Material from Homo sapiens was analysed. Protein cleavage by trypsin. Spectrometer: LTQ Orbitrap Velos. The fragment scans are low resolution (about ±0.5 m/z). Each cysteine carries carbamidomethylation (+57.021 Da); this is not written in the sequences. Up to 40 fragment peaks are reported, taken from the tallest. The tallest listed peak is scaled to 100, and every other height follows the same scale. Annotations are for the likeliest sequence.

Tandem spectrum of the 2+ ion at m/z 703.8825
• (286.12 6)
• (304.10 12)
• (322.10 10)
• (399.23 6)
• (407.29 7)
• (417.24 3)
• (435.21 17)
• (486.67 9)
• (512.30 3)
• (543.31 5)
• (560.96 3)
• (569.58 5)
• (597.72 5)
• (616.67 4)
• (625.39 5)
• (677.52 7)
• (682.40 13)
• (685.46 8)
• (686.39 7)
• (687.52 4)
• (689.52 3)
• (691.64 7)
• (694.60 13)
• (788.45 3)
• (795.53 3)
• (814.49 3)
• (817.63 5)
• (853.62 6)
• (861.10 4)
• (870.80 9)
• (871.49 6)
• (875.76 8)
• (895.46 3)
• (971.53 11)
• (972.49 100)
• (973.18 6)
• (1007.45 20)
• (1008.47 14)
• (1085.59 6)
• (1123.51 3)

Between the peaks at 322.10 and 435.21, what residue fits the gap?
The two peaks differ by 113.11; this matches leucine or isoleucine (L/I), residue mass 113.08.

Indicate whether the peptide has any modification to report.
Yes. Mods: a heavy SILAC label on R12.

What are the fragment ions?
399.23 → y3 +DVR[+10.0083]
512.30 → y4 +I
625.39 → y5 +I
788.45 → y6 +Y
972.49 → y8 +PS
486.67 → y8^2
1085.59 → y9 +L
543.31 → y9^2
322.10 → b3 +SSF
435.21 → b4 +L
895.46 → b8
1123.51 → b10 +ID
304.10 → b3-18
417.24 → b4-18
407.29 → a4
694.60 → parent-18^2

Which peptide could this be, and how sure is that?
SSFLPSYIIDVR[+10.0083]
Probability correct: 99%

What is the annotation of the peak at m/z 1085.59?
Peak m/z 1085.59 -> y9: the last 9 residues (LPSYIIDVR), charge 1+.

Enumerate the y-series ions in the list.
y3, y4, y5, y6, y8 and y9.

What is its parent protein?
Cleavage and polyadenylation specificity factor subunit 1 (CPSF1, Q10570), residues 183 to 194.